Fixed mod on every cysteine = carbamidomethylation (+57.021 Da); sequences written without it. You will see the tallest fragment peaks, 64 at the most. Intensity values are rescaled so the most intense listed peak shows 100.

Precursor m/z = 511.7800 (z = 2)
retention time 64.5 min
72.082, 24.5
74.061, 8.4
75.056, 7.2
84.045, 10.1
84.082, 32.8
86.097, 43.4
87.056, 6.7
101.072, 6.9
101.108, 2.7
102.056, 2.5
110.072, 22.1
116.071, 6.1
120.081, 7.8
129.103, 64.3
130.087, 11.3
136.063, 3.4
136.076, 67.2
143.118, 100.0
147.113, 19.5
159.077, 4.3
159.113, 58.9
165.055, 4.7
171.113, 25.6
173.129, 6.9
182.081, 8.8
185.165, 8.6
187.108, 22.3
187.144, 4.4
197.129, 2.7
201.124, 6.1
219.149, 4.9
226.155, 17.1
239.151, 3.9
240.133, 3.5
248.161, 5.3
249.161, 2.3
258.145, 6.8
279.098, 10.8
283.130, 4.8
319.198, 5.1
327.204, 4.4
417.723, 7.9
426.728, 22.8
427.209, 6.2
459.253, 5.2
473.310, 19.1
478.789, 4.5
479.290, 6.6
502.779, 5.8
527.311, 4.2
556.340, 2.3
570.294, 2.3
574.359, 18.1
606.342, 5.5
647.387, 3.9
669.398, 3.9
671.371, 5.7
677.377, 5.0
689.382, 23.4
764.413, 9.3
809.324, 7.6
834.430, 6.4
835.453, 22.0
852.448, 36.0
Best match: [Acetyl]-KYDTPKTK - 0.99
Molecular formula: C46H75N11O15
Monoisotopic mass: 1021.5444 Da
Error: +1.0 ppm
Share of listed intensity explained: 57%
Cleavages seen: 6 of 7
Taxon: Homo sapiens
Neutral mass: 1021.545 Da
Labelled peaks: 143.118 = a1, 136.076 = imm Y, 129.103 = y1-H2O, 852.448 = y7, 84.082 = imm K-NH3, 171.113 = b1, 689.382 = y6, 426.728 = y7²⁺, 147.113 = y1, 473.310 = y4, 574.359 = y5, 226.155 = internal-PK, 130.087 = y1-NH3, 279.098 = internal-YD, 74.061 = imm T, 417.723 = y7-H2O²⁺, 834.430 = y7-H2O, 502.779 = prec-H2O²⁺, 671.371 = y6-H2O, 248.161 = y2, 327.204 = internal-TPK, 101.108 = imm K

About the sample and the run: Origin (species): Homo sapiens. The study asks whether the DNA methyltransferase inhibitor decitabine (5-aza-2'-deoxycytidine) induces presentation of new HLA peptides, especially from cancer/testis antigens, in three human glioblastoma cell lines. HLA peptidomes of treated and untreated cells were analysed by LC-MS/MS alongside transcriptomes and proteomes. Sample details: material: glioblastoma cell line cells. Peptides were fragmented with HCD.